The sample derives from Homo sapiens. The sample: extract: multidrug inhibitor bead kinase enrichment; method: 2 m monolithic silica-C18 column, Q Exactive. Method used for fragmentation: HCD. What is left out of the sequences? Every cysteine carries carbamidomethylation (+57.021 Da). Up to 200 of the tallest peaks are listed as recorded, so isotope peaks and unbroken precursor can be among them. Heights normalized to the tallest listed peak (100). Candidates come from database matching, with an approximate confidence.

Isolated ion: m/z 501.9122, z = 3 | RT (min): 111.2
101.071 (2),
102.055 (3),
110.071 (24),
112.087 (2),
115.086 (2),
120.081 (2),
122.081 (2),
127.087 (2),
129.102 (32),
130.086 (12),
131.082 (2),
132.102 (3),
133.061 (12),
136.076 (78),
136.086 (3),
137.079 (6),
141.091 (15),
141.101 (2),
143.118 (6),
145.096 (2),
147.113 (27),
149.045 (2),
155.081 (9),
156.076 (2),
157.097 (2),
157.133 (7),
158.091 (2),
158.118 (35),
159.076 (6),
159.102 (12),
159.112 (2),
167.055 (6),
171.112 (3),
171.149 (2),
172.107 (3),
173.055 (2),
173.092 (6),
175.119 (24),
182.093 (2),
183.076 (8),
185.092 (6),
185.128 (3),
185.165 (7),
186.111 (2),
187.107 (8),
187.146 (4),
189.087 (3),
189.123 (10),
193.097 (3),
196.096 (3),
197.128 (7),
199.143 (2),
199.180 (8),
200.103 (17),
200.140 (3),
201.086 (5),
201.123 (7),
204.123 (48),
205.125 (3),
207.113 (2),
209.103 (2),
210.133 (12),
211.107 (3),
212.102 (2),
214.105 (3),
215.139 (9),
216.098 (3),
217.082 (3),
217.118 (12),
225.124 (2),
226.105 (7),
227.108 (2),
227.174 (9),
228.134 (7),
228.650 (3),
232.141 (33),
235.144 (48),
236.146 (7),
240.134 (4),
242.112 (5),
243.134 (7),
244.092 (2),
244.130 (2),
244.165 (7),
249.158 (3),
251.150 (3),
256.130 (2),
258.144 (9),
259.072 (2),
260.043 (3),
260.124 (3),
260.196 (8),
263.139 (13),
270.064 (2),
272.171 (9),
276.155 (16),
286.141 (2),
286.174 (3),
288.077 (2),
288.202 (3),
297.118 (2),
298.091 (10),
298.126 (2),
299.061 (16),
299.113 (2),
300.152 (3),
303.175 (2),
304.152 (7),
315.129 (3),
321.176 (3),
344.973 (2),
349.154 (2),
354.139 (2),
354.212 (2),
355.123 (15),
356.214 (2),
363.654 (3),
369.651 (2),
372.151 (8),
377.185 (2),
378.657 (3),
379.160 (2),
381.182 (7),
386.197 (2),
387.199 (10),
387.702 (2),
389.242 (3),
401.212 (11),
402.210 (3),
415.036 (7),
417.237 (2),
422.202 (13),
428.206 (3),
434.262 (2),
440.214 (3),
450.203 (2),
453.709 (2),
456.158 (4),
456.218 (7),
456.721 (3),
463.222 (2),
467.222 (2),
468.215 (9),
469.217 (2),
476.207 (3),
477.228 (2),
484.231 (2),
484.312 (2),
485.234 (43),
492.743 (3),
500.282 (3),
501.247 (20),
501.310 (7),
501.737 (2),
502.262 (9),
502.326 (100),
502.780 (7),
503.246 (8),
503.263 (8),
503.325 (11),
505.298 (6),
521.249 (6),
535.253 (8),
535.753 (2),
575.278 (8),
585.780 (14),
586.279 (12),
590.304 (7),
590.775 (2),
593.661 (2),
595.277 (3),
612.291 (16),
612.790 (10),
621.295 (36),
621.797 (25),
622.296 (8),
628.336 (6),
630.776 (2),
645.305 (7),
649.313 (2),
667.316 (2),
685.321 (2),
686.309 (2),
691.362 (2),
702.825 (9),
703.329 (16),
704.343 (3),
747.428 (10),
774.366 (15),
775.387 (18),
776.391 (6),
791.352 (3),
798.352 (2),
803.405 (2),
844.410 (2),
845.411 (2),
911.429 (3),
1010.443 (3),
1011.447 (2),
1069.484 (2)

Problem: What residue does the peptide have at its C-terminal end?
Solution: Arginine (R).

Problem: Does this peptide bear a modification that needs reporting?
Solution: Modifications to report: none.

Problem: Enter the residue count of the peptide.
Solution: 14 residues in total.

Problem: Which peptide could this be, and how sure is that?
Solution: VYATGTHAQVEDGR
Match probability: 0.99

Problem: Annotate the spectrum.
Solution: [(101.071, "immonium Q"), (102.055, "immonium E"), (110.071, "immonium H"), (112.087, "immonium R-NH3"), (136.076, "immonium Y"), (137.079, "immonium Y isotope"), (158.091, "y1-NH3"), (175.119, "y1"), (232.141, "y2"), (235.144, "a2"), (236.146, "a2 isotope"), (242.112, "int TGT-H2O"), (260.124, "int TGT"), (263.139, "b2"), (456.218, "y8(2+)"), (456.721, "y8(2+) isotope"), (476.207, "y4"), (535.253, "y10(2+)"), (535.753, "y10(2+) isotope"), (575.278, "y5"), (585.780, "y11(2+)"), (586.279, "y11(2+) isotope"), (612.291, "y12-H2O(2+)"), (612.790, "y12-H2O(2+) isotope"), (621.295, "y12(2+)"), (621.797, "y12(2+) isotope"), (622.296, "y12(2+) 2nd isotope"), (685.321, "y6-H2O"), (686.309, "y6-NH3"), (702.825, "y13(2+)"), (703.329, "y6"), (774.366, "y7"), (911.429, "y8"), (1069.484, "y10")]

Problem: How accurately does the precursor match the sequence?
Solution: Calculated m/z: 501.9111; error: +2.3 ppm.